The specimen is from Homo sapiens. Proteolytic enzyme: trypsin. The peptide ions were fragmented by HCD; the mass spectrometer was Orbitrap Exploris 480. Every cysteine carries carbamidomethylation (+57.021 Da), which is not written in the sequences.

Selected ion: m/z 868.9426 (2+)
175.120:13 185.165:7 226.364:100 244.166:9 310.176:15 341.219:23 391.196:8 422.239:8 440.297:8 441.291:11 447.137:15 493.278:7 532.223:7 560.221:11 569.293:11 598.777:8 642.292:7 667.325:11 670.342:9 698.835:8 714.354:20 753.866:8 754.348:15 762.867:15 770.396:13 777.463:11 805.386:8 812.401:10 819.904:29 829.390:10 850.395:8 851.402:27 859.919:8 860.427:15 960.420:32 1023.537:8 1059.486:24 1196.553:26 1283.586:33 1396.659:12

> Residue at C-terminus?
Arginine, symbol R.

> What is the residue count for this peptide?
Residues: 15.

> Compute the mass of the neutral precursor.
By the relation M = (m/z − 1.00728) × 2, M is 1735.871 Da.

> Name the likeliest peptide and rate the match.
IVQLSHVMDSHVSER, very high

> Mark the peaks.
1283.586 -> y11; 960.420 -> y8; 1196.553 -> y10; 1059.486 -> y9; 341.219 -> b3; 714.354 -> y6; 860.427 -> p-NH3²⁺; 754.348 -> y13-NH3²⁺; 762.867 -> y13²⁺; 175.120 -> y1; 1396.659 -> y12; 777.463 -> b7; 812.401 -> y14²⁺; 829.390 -> y7; 753.866 -> y13-H2O²⁺; 698.835 -> y12²⁺; 391.196 -> y3; 1023.537 -> b9; 598.777 -> y10²⁺; 642.292 -> y11²⁺; 185.165 -> a2